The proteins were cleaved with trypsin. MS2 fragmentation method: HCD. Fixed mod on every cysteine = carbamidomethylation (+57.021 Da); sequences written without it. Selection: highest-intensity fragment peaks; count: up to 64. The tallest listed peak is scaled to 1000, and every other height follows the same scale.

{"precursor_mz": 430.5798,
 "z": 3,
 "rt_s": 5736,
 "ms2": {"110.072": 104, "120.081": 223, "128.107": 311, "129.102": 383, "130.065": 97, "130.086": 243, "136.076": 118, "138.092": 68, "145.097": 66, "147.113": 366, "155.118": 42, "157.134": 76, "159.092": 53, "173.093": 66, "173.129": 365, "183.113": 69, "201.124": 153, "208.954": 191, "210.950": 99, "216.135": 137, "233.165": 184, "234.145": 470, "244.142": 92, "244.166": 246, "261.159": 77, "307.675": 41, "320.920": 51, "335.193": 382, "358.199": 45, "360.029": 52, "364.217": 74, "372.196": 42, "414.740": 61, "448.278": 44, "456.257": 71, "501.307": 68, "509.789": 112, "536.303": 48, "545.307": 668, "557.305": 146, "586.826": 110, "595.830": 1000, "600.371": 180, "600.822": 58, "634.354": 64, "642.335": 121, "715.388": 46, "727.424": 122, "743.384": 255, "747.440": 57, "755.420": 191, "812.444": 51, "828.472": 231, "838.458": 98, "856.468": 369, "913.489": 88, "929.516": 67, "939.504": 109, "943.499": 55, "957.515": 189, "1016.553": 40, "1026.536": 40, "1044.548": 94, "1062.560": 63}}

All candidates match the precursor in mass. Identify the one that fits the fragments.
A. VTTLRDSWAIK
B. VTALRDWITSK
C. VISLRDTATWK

Answer: B

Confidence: very high
Ion assignments:
y1	147.113
y2	234.145
y3	335.193
y4	448.278
y5	634.354
y8 2+	509.789
y9 2+	545.307
y10 2+	595.830
b2	201.124
y1-H2O	129.102
y1-NH3	130.086
y2-H2O	216.135
y9-H2O 2+	536.303
y10-H2O 2+	586.826
b2-H2O	183.113
a2	173.129
a3	244.166
int(TA-CO)	145.097
int(TA)	173.093
int(ALRD)	456.257